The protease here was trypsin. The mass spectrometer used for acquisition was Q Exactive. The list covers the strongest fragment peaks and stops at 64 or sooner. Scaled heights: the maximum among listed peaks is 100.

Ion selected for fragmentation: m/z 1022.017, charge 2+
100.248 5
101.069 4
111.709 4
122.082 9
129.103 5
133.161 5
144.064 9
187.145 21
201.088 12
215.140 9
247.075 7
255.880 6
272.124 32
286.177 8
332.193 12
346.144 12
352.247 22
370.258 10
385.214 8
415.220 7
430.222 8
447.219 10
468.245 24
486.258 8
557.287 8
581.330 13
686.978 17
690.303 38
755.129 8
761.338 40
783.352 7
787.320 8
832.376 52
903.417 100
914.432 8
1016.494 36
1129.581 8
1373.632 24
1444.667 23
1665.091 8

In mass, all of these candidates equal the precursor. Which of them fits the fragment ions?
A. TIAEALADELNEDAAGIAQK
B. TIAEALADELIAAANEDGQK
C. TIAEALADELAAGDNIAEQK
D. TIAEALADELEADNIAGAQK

B, namely TIAEALADELIAAANEDGQK.

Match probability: 99%
Labelled peaks: y1-H2O 129.103, a2 187.145, AE internal 201.088, b2 215.140, AEA internal 272.124, b3 286.177, y3 332.193, b4 415.220, y4 447.219, b5-H2O 468.245, b5 486.258, b6-H2O 581.330, y6 690.303, y7 761.338, y8 832.376, y9 903.417, b9 914.432, y10 1016.494, y11 1129.581, y13 1373.632, y14 1444.667